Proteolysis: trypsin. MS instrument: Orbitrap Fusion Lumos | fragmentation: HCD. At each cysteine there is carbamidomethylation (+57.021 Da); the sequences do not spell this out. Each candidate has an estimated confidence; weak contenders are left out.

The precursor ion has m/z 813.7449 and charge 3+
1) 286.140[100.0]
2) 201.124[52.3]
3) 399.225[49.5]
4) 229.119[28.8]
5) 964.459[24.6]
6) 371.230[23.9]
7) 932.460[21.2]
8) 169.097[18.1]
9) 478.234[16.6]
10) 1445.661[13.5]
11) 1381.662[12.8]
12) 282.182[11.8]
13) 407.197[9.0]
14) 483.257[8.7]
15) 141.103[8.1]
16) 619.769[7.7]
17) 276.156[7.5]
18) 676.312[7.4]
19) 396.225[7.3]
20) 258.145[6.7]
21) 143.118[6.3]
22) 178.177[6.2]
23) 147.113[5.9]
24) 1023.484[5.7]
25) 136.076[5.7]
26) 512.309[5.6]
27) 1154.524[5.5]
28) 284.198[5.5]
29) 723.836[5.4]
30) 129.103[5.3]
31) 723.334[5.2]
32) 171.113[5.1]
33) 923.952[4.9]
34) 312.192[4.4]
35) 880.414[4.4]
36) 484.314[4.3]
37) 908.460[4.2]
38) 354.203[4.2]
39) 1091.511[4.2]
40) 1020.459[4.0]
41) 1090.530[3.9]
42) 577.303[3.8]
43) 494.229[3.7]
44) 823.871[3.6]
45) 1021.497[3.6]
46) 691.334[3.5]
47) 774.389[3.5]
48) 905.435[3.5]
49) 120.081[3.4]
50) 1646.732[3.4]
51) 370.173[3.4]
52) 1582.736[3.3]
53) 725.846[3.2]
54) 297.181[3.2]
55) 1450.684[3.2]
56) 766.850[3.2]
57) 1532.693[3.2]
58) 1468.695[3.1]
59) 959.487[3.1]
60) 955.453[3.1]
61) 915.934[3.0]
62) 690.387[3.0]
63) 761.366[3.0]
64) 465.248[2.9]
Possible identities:
* DIGLIPAINSPGHMDAM(ox)LVAMEK | confident
Calculated mass: 2438.2008 Da; Precursor error: +5.0 ppm; Intensity explained: 86%; Cleavages seen: 18 of 22; Observed mass: 2438.213 Da; Order not fixed by the main ion series: D1-I2, P11-H13, A16-M17
Fragment annotation:
ion	m/z
y1	147.11
y2	276.16
y3	407.20
y4	478.23
y5	577.30
y6	690.39
y8	908.46
y9	1023.48
y10	1154.52
y13	1445.66
y13++	723.33
y14	1532.69
y14++	766.85
y15	1646.73
y15++	823.87
y16++	880.41
y17++	915.93
y18++	964.46
b2	229.12
b3	286.14
b4	399.23
b5	512.31
y1-H2O	129.10
y9-CH4SO	959.49
y10-CH4SO	1090.53
y13-CH4SO	1381.66
y13-CH4SO++	691.33
y14-CH4SO	1468.70
y15-CH4SO	1582.74
y18-CH4SO++	932.46
y18-H2O++	955.45
a2	201.12
a3	258.15
a4	371.23
a5	484.31
internal-PA-CO	141.10
internal-IG-CO	143.12
internal-PA	169.10
internal-IG	171.11
internal-IPA	282.18
internal-IGL	284.20
internal-PAIN	396.23
internal-PAINS	483.26
y13++ iso1	723.84